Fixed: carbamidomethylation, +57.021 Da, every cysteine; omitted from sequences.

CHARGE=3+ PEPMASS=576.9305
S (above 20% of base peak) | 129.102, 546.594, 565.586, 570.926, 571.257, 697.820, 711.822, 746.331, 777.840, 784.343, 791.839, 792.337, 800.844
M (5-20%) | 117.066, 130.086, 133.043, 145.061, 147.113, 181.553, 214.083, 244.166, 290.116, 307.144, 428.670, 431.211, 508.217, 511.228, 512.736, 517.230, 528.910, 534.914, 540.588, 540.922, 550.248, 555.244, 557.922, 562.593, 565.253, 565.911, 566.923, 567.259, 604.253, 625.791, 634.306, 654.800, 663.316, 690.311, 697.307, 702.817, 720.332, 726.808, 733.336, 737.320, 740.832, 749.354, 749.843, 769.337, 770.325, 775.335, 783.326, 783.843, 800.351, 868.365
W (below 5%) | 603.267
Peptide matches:
1. GSSTESRRCSISNCK: 99%
Mods: only the fixed ones; Formula: C64H113N25O27S2; Theoretical neutral mass: 1727.7679 Da; Backbone bonds with an ion: 11 of 14; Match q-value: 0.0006; Measured neutral mass: 1727.770 Da; Stretches of unproven order: T4-E5, S6-R7, S10-I11
Annotation: {"117.066": "a2", "129.102": "y1-H2O", "130.086": "y1-NH3", "133.043": "immonium C(cam)", "145.061": "b2", "147.113": "y1", "214.083": "b3-H2O", "290.116": "y2-NH3", "307.144": "y2", "431.211": "b8(2+)", "508.217": "y4", "511.228": "b9(2+)", "512.736": "y8(2+)", "528.910": "y13(3+)", "557.922": "y14(3+)", "570.926": "parent-H2O(3+)", "571.257": "parent-NH3(3+)", "625.791": "y10-NH3(2+)", "634.306": "y10(2+)", "654.800": "b12(2+)", "702.817": "b13-H2O(2+)", "711.822": "b13(2+)", "740.832": "y12-NH3(2+)", "749.354": "y12(2+)", "783.326": "b14-NH3(2+)", "784.343": "y13-NH3(2+)", "791.839": "b14(2+)", "792.337": "b14(2+) iso1", "868.365": "y7"}

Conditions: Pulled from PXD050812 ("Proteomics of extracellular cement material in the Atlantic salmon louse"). The specimen is from Lepeophtheirus salmonis. Conditions of this sample: material: cement (egg string material); time: adult female; extract: SDS-PAGE gel band at 100 kDa. The protein sample was treated with trypsin for digestion. Note that the data were acquired on Orbitrap Eclipse with HCD fragmentation.